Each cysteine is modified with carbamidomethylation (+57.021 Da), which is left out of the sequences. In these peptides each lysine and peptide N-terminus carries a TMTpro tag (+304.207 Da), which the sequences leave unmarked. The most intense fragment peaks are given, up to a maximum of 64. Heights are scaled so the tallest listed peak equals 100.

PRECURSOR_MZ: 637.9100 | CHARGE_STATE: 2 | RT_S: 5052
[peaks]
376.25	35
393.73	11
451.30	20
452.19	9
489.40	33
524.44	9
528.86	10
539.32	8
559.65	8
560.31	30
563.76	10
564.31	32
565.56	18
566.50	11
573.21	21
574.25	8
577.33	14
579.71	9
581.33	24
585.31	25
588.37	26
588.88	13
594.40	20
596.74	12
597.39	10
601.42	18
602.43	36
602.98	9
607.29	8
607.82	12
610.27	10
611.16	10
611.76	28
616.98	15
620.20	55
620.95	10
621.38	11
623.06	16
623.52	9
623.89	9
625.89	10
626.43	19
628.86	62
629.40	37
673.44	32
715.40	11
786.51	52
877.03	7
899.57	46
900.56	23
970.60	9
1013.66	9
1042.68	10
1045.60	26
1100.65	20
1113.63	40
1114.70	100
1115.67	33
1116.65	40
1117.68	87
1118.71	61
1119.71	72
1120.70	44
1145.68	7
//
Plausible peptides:
- AIALLNLSR: firm
Elemental formula: C51[13C]7H104N14[15N]2O15 | Theoretical neutral mass: 1273.8043 Da | Precursor error: +0.9 ppm | Intensity explained: 26% | Bond coverage: 6 of 8 | Taxon: Streptomyces formicae
Labelled peaks: 376.25 b1; 393.73 y7^2+; 489.40 b2 or y4; 560.31 b3; 585.31 y5-NH3; 602.43 y5; 628.86 parent-H2O^2+; 673.44 b4; 715.40 y6; 786.51 y7; 899.57 y8; 1013.66 b7; 1100.65 b8

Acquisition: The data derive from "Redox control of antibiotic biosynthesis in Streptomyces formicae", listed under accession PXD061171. The biological source of the sample is Streptomyces formicae. Conditions of this sample: material: whole-cell biomass; medium: SFM agar; time: 5 days growth. The sample was digested using trypsin. Mass spectrometer: Orbitrap Eclipse. Fragmentation method: CID. The fragment scans are low resolution (about ±0.5 m/z).